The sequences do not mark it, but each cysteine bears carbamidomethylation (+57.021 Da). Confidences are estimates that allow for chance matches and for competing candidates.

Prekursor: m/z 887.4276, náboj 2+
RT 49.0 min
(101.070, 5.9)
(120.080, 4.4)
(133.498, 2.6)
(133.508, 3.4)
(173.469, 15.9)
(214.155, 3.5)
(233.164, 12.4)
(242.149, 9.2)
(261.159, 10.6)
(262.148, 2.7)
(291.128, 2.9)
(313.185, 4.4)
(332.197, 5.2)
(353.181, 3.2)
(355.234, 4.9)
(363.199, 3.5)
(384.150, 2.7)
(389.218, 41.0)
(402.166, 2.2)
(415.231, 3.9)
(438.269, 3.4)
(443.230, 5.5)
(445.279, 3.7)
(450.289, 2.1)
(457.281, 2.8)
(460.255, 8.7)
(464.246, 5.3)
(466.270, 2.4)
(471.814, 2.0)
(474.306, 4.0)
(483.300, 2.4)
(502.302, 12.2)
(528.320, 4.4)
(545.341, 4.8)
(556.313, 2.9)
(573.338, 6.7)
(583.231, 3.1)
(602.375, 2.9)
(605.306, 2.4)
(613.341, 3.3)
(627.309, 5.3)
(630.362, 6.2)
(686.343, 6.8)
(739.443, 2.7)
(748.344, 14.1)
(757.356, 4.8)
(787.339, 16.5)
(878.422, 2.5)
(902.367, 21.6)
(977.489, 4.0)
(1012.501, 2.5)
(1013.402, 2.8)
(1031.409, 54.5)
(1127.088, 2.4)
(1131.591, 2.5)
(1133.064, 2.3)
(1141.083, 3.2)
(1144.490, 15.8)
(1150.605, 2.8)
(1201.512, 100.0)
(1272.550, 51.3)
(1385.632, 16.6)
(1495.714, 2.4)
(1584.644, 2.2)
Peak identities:
m/z 101.070: immonium Q
m/z 120.080: immonium F
m/z 214.155: int. LQ-CO
m/z 233.164: a2
m/z 242.149: int. LQ
m/z 261.159: b2
m/z 262.148: y2
m/z 313.185: int. QLA
m/z 355.234: int. LQL
m/z 363.199: y3
m/z 389.218: b3
m/z 464.246: y4
m/z 474.306: a4
m/z 502.302: b4
m/z 545.341: a5
m/z 556.313: b5-NH3
m/z 573.338: b5
m/z 627.309: y5
m/z 630.362: b6
m/z 748.344: y13-H2O^2+
m/z 757.356: y13^2+
m/z 787.339: y6
m/z 878.422: p-H2O^2+
m/z 902.367: y7
m/z 1013.402: y8-H2O
m/z 1031.409: y8
m/z 1144.490: y9
m/z 1201.512: y10
m/z 1272.550: y11
m/z 1385.632: y12
Putative IDs:
1. FLQLAGIEDCYTTSR (confident, 99%)
PTMs: only the fixed ones; Monoisotopic mass: 1772.8403 Da; Matched intensity: 78%; Bond coverage: 12 of 14; Protein match: Small ribosomal subunit protein uS5 (rps2, B6K6X5); Location: 182-196; Protein's organism: Schizosaccharomyces japonicus; Residues the ladder does not order: F1-L2, S14-R15

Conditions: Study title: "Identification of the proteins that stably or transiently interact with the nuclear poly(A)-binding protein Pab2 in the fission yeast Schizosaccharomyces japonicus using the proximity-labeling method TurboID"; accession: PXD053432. The sample under study is from Schizosaccharomyces japonicus. Sample conditions: material: vegetative cells; genotype: parental strain (untagged); treatment: no bait (parental control); extract: streptavidin enrichment of biotinylated proteins. The peptides result from digestion with trypsin. How were the spectra acquired? On Orbitrap Fusion, using HCD.